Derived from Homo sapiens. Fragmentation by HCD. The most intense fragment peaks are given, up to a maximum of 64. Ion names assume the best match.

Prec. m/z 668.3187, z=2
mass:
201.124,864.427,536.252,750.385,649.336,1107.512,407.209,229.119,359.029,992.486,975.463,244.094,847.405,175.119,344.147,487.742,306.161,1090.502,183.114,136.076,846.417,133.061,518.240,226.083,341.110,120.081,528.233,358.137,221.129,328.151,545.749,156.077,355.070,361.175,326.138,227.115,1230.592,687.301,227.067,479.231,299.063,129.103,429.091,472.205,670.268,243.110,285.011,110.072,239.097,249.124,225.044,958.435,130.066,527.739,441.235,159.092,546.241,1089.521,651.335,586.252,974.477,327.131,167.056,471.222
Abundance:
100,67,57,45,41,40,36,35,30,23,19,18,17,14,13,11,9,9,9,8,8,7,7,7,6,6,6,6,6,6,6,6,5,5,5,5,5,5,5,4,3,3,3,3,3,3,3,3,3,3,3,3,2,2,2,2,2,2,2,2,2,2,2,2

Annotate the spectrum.
175.119 y1+ +R | 306.161 y2+ +M | 407.209 y3+ +T | 536.252 y4+ +E | 649.336 y5+ +I | 750.385 y6+ +T | 864.427 y7+ +N | 992.486 y8+ +Q | 1107.512 y9+ +D | 229.119 b2+ +DL | 344.147 b3+ +D | 472.205 b4+ +Q | 586.252 b5+ +N | 687.301 b6+ +T | 518.240 y4-H2O+ | 846.417 y7-H2O+ | 847.405 y7-NH3+ | 974.477 y8-H2O+ | 975.463 y8-NH3+ | 487.742 y8-H2O++ | 545.749 y9-NH3++ | 326.138 b3-H2O+ | 670.268 b6-NH3+ | 201.124 a2+ | 243.110 int QN | 244.094 int DQ | 358.137 int DQN | 471.222 int LDQN

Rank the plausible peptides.
1. DLDQNTIETMR, secure

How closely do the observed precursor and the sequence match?
That is an error of +6.9 ppm, since the calculated m/z is 668.3141.